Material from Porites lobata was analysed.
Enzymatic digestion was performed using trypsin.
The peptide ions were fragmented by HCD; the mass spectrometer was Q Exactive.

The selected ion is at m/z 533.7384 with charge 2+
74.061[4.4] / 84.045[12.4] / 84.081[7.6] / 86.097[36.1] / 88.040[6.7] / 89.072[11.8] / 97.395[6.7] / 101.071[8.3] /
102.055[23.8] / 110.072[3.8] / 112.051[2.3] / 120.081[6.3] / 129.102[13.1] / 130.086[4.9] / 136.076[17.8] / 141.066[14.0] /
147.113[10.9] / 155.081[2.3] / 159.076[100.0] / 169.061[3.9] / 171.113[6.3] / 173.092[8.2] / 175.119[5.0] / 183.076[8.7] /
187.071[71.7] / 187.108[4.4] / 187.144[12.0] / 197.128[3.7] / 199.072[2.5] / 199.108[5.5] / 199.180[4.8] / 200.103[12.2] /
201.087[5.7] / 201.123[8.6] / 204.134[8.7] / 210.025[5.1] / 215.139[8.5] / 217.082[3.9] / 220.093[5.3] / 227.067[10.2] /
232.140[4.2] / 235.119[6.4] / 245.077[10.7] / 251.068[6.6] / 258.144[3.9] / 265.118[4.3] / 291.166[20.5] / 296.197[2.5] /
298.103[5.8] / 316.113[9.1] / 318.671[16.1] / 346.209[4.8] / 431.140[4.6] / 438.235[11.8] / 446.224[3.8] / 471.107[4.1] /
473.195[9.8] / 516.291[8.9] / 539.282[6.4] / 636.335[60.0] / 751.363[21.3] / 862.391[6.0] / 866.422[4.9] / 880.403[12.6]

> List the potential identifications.
DAEDPTFSGK
Confidence: confident

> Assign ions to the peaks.
147.113: y(1); 204.134: y(2); 291.166: y(3); 438.235: y(4); 539.282: y(5); 636.335: y(6); 318.671: y(6)(2+); 751.363: y(7); 880.403: y(8); 187.071: b(2); 316.113: b(3); 431.140: b(4); 129.102: y(1)-18; 130.086: y(1)-17; 187.108: y(2)-17; 862.391: y(8)-18; 169.061: b(2)-18; 298.103: b(3)-18; 88.040: a(1); 159.076: a(2); 171.113: internal PT-28; 173.092: internal AE-28; 183.076: internal AE-18; 199.108: internal PT; 201.087: internal AE; 217.082: internal ED-28; 227.067: internal ED-18; 245.077: internal ED; 74.061: imm. T; 84.045: imm. E-18; 84.081: imm. K-17; 102.055: imm. E; 120.081: imm. F

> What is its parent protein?
Dehydrogenase/reductase SDR family member 1 (PLOB_00012860, A0ABN8R0C8), residues 234 to 243; the same sequence is also encoded elsewhere (other genes: 4).